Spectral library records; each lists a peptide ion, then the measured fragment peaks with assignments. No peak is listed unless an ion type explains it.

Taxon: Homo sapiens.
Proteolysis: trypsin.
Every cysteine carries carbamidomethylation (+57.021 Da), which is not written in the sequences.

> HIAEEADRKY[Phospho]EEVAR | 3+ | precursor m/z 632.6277
223.154 (5)[a2] 251.148 (3)[b2] 322.185 (2)[b3] 451.227 (2)[b4] 525.768 (2)[b9 2+] 565.773 (12)[y8 2+]
580.274 (4)[b5] 586.938 (3)[y14 3+] 599.969 (15)[parent-H3PO4 3+] 623.278 (2)[y9 2+] 626.628 (13)[parent-H2O 3+] 626.958 (19)[parent-NH3 3+]
650.303 (1)[y10-NH3 2+] 658.809 (4)[y10 2+] 723.328 (7)[y11 2+] 766.336 (5)[b7] 776.330 (2)[b12 2+] 776.837 (3)[b12 2+ isotope]
779.345 (2)[y12-NH3 2+] 787.847 (11)[y12 2+] 814.358 (5)[y13-H2O 2+] 814.861 (8)[y13-NH3 2+] 823.368 (100)[y13 2+] 846.341 (3)[y6]
870.900 (4)[y14-H2O 2+] 879.909 (37)[y14 2+] 974.444 (2)[y7]
Confidence in the match: very high, 99%

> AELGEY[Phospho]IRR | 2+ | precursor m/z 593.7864
331.215 (14)[y2] 371.190 (7)[b4] 444.301 (9)[y3] 493.743 (100)[y7 2+] 549.255 (24)[y8-H2O 2+] 549.762 (36)[y8-NH3 2+]
558.266 (51)[y8 2+] 584.780 (45)[parent-H2O 2+] 816.368 (8)[y5] 855.386 (8)[y6-H2O] 856.357 (26)[b7] 856.377 (37)[y6-NH3]
873.405 (15)[y6] 986.487 (23)[y7] 1012.464 (23)[b8]
Confidence in the match: very high, 99%

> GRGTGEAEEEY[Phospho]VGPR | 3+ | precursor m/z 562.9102
312.163 (6)[y3-NH3] 329.191 (52)[y3] 428.258 (41)[y4] 429.218 (12)[b5] 465.184 (5)[y7 2+] 520.709 (12)[y8-H2O 2+]
558.263 (94)[b6] 601.305 (18)[a7] 629.304 (100)[b7] 630.230 (10)[b11 2+] 671.293 (79)[y5] 758.346 (81)[b8]
800.337 (64)[y6] 859.389 (6)[a9] 887.377 (18)[b9] 911.367 (22)[y7-H2O] 929.379 (42)[y7] 998.422 (8)[b10-H2O]
1016.429 (19)[b10] 1040.406 (15)[y8-H2O]
Confidence in the match: very high, 99%